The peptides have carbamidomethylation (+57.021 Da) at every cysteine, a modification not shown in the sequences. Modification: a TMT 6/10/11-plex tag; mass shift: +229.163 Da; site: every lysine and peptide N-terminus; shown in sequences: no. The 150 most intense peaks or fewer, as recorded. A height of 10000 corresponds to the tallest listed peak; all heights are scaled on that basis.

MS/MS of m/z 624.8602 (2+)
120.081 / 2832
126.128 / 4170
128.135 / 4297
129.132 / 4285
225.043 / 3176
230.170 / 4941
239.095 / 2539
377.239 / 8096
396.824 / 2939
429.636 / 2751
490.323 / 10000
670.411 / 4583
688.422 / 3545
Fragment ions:
377.239,b1
490.323,b2
688.422,b4
670.411,b4-H2O
120.081,F immonium
230.170,intact tag
126.128,tag reporter
128.135,tag reporter
129.132,tag reporter
Rank 1: FLPTPIANF
Estimated confidence: leaning
Neutral mass: 1247.706 Da

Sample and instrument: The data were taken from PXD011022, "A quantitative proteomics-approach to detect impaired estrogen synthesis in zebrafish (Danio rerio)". Origin (species): Danio rerio. Recorded for this sample: material: liver; time: 21 days exposure. The sample was digested using trypsin. Instrument = Q Exactive.